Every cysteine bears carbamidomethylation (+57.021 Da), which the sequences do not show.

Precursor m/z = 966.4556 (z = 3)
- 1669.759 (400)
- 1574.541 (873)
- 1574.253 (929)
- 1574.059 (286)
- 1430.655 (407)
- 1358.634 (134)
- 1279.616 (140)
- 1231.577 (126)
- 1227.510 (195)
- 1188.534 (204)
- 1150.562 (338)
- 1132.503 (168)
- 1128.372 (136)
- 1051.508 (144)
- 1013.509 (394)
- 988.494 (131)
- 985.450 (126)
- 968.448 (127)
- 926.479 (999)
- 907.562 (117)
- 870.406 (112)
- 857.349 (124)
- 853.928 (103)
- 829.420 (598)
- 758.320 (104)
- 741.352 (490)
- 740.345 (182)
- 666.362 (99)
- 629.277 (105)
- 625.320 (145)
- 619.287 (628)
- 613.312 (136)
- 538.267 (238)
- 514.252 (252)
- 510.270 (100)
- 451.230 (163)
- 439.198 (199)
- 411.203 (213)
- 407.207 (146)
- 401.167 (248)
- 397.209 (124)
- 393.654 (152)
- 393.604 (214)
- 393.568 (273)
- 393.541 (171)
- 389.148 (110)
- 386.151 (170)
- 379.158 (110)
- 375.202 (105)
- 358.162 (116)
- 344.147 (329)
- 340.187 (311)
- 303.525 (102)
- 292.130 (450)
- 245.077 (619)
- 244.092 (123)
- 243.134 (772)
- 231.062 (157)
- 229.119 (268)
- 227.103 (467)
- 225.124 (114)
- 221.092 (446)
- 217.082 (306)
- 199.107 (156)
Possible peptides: {"YGAFVKPQCVEAGDFPELGIDDLDEI": "90%"}
Modified residues: only the fixed ones
Calculated monoisotopic mass: 2896.3477 Da
Matched intensity: 29%
Annotated peaks: y2-H2O = 243.13, b3 = 292.13, b2 = 221.09, b15 = 1669.76, internal IDD = 344.15, internal PEL = 340.19, internal GIDD = 401.17, b5 = 538.27, a4 = 411.20, b4 = 439.20, internal PQC = 386.15, internal PELGID = 625.32, b9 = 1051.51, b11 = 1279.62, internal PELG = 397.21, internal AGD = 244.09, y3-H2O = 358.16, internal CVE = 389.15, internal GAFV = 375.20, a5 = 510.27, b6 = 666.36

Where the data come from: This one is from Schistosoma mansoni. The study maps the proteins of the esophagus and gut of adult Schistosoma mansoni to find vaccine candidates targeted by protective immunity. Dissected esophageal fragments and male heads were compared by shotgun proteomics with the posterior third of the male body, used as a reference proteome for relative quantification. Conditions of this sample: material: esophageal fragment; time: adult, 45 days after mouse infection. Digestion enzyme: trypsin.